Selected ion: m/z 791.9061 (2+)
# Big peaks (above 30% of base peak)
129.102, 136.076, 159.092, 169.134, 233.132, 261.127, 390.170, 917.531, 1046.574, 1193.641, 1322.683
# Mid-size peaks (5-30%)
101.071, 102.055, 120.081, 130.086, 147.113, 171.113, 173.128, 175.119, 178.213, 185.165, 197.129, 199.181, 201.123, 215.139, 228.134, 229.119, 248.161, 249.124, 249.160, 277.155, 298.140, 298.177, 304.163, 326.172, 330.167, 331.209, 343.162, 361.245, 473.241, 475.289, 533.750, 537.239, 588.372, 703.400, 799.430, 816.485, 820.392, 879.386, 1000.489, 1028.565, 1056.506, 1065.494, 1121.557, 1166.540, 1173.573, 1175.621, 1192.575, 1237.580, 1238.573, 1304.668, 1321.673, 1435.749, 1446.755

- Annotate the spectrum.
  147.113 is y1; 248.161 is y2; 361.245 is y3; 475.289 is y4; 588.372 is y5; 703.400 is y6; 816.485 is y7; 917.531 is y8; 1046.574 is y9; 1193.641 is y10; 1322.683 is y11; 261.127 is b2; 390.170 is b3; 537.239 is b4; 129.102 is y1-H2O; 130.086 is y1-NH3; 1028.565 is y9-H2O; 1304.668 is y11-H2O; 197.129 is b2-CH4SO; 326.172 is b3-CH4SO; 473.241 is b4-CH4SO; 233.132 is a2; 201.123 is int. ID-CO; 215.139 is int. TI; 228.134 is int. IN; 229.119 is int. ID; 330.167 is int. TID; 343.162 is int. DIN; 102.055 is immonium E; 120.081 is immonium F

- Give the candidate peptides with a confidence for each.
    M[+15.9949]LEFETIDINLTK, 99%

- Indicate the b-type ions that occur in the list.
  b2, b3 and b4.

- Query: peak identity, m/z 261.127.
  m/z 261.127 is b2: the first 2 residues (ML), charge 1+.

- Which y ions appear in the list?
  y1, y2, y3, y4, y5, y6, y7, y8, y9, y10 and y11.